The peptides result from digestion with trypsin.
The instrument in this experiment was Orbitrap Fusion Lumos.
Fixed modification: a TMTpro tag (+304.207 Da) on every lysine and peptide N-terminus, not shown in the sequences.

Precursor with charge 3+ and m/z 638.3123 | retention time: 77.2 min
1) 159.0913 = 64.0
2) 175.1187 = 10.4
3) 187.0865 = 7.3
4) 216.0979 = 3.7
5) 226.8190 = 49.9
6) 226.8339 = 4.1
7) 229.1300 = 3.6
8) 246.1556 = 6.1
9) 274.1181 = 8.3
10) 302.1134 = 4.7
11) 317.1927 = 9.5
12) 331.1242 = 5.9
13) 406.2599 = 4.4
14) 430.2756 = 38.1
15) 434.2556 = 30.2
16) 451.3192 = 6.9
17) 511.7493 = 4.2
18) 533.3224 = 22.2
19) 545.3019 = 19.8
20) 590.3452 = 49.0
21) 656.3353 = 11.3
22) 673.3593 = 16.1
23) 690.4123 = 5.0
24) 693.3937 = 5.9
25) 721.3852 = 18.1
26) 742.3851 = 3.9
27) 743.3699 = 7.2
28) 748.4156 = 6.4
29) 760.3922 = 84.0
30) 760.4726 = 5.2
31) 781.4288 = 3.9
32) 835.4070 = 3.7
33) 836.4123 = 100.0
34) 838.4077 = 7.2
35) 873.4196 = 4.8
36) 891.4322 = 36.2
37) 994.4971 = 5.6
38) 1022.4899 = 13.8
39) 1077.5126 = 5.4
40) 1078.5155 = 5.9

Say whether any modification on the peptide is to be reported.
Negative.

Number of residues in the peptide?
Length: 14 residues.

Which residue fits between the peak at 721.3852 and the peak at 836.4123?
The residue mass of aspartate (D) is 115.0269, which matches the gap of 115.0271.

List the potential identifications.
EVGMDWMSQDLAAR
Match probability: 99%

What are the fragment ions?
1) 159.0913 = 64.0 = W immonium
2) 175.1187 = 10.4 = y1
3) 187.0865 = 7.3 = ?
4) 216.0979 = 3.7 = int. SQ
5) 226.8190 = 49.9 = ?
6) 226.8339 = 4.1 = ?
7) 229.1300 = 3.6 = y2-NH3
8) 246.1556 = 6.1 = y2
9) 274.1181 = 8.3 = int. DW-CO
10) 302.1134 = 4.7 = int. DW
11) 317.1927 = 9.5 = y3
12) 331.1242 = 5.9 = int. SQD
13) 406.2599 = 4.4 = a1
14) 430.2756 = 38.1 = y4
15) 434.2556 = 30.2 = b1
16) 451.3192 = 6.9 = ?
17) 511.7493 = 4.2 = ?
18) 533.3224 = 22.2 = b2
19) 545.3019 = 19.8 = y5
20) 590.3452 = 49.0 = b3
21) 656.3353 = 11.3 = y6-NH3
22) 673.3593 = 16.1 = y6
23) 690.4123 = 5.0 = ?
24) 693.3937 = 5.9 = a4
25) 721.3852 = 18.1 = b4
26) 742.3851 = 3.9 = y7-H2O
27) 743.3699 = 7.2 = y7-NH3
28) 748.4156 = 6.4 = ?
29) 760.3922 = 84.0 = y7
30) 760.4726 = 5.2 = ?
31) 781.4288 = 3.9 = ?
32) 835.4070 = 3.7 = ?
33) 836.4123 = 100.0 = b5
34) 838.4077 = 7.2 = ?
35) 873.4196 = 4.8 = y8-H2O
36) 891.4322 = 36.2 = y8
37) 994.4971 = 5.6 = a6
38) 1022.4899 = 13.8 = b6
39) 1077.5126 = 5.4 = y9
40) 1078.5155 = 5.9 = y9 13C

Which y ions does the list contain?
y1, y2, y3, y4, y5, y6, y7, y8 and y9.

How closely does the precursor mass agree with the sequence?
With a calculated m/z of 638.3121, the error comes to +0.4 ppm.

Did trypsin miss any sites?
No site was missed.